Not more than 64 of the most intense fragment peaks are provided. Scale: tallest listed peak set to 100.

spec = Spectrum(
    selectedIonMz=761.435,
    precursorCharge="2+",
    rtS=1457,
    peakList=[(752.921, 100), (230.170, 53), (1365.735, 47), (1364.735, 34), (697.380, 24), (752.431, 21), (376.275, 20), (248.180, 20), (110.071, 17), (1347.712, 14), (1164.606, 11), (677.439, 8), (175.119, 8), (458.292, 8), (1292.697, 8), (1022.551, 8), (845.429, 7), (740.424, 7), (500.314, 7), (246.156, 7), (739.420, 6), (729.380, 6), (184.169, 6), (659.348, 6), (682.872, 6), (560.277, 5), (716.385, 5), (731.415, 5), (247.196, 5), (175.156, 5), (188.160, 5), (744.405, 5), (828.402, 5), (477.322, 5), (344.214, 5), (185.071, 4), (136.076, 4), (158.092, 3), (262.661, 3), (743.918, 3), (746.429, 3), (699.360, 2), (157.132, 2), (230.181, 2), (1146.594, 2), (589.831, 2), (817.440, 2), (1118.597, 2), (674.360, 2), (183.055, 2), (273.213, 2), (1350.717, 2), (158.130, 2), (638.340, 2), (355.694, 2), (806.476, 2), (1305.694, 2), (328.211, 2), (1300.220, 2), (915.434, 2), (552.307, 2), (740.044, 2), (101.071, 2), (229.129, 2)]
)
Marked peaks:
  376.28 y1 +K(tmt)
  477.32 y2 +T
  677.44 y4 +SL
  806.48 y5 +E
  1022.55 y7 +SE
  589.83 y8++ +R
  344.21 b1 +(tmt)-N
  500.31 b2 +R
  716.39 b4 +SE
  845.43 b5 +E
  1146.59 b8 +SLT
  699.36 b4-NH3
  828.40 b5-NH3
  915.43 b6-NH3
  817.44 a5
  1118.60 a8
  752.43 precursor-H2O++
  752.92 precursor-NH3++
  230.17 whole tag
Peptide call: (tmt)-NRSEESLTK(tmt), 0.98
Modified residues: a TMT 6/10/11-plex tag on the N-terminus and a TMT 6/10/11-plex tag on K9; Theoretical neutral mass: 1520.8564 Da; Intensity explained: 45%; Protein: 60S ribosomal protein L13 (PF3D7_0814000, Q8IAX6); Neutral mass: 1520.855 Da; Order not fixed by the main ion series: S3-E4, S6-L7

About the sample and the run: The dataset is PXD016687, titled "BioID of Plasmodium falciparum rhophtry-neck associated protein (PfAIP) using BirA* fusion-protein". The sample was taken from Plasmodium falciparum. Conditions of this sample: material: schizont-infected erythrocytes; genotype: PfAIP-2xFKBP-GFP with mCherry-FRB-BirA* ligase; extract: streptavidin enrichment of biotinylated proteins; method: TMT labelling, nanoLC-MS/MS Q Exactive Plus, positive DDA; mixed samples: rapalog-treated and untreated. The enzyme used for digestion was trypsin.